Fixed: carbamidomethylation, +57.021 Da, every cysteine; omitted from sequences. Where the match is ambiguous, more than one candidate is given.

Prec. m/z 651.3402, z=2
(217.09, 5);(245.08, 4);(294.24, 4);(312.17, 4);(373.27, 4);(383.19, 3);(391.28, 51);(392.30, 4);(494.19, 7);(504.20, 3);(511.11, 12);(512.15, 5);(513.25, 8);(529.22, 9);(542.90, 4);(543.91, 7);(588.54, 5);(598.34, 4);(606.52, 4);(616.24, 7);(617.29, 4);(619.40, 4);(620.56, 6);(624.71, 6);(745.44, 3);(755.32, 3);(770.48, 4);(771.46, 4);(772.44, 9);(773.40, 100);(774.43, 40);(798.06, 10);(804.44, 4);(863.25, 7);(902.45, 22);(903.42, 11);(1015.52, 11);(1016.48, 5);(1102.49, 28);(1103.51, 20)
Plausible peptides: {"AQSLEPYGTGLR(+10)": 0.99}
Chemical formula: C50[13C]6H90N12[15N]4O19
Calculated monoisotopic mass: 1300.6651 Da
Precursor error: +0.6 ppm
Share of listed intensity explained: 64%
Cleavages seen: 5 of 11
Protein's organism: Homo sapiens
Precursor neutral mass: 1300.666 Da
Fragment ions: b4-NH3 383.19 | b5-H2O 511.11 | y5 513.25 | b5 529.22 | a6 598.34 | y7-H2O 755.32 | b7-H2O 771.46 | b7-NH3 772.44 | y7 773.40 | y7 isotope 774.43 | y8 902.45 | y8 isotope 903.42 | y9 1015.52 | y9 isotope 1016.48 | y10 1102.49 | y10 isotope 1103.51

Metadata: The sample was sourced from Homo sapiens. Digest: trypsin. Fragmentation: CID; instrument: LTQ Orbitrap Velos. Fragments were measured at unit resolution, so match them within 0.5 m/z.